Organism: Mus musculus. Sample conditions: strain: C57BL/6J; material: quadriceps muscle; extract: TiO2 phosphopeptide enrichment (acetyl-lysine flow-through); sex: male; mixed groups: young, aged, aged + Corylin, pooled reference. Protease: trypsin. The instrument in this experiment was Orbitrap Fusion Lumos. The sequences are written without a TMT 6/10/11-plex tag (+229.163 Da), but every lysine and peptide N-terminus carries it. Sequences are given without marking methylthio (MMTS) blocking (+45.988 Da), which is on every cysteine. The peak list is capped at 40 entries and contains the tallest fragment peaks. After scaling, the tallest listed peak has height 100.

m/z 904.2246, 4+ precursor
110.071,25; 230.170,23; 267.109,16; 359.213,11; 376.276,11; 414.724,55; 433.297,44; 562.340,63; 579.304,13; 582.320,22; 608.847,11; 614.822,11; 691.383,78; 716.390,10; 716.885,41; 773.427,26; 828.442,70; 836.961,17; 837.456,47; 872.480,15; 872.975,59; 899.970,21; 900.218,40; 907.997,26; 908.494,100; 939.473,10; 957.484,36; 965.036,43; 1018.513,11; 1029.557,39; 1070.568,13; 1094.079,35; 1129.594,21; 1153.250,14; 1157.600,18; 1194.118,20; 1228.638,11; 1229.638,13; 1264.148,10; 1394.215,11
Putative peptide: Q[+0.9840]IEQEKSELQAALEEAEASLEHEEGK (95%)
Mods: deamidation on Q1
Chemical formula: C146[13C]12H256N35[15N]3O57
Error: +2.2 ppm
Intensity explained: 57%
From protein: Myosin-1 (Myh1, Q5SX40)
Protein positions: 1539-1564
Organism: Mus musculus
Measured neutral mass: 3612.869 Da
Fragment matches: {"110.071": "immonium H", "230.170": "tag ion", "267.109": "EH internal", "359.213": "b1", "376.276": "y1", "414.724": "y5^2", "433.297": "y2", "562.340": "y3", "579.304": "y8^2", "614.822": "y9^2", "691.383": "y4", "716.390": "b8^2", "828.442": "y5", "836.961": "b10^2", "872.480": "b11^2", "899.970": "precursor-NH3^4", "900.218": "precursor-NH3^4 M+1", "907.997": "b12^2", "939.473": "y6-H2O", "957.484": "y6", "1070.568": "y7", "1157.600": "y8", "1228.638": "y9", "1229.638": "y9 M+1", "1264.148": "b19-NH3^2"}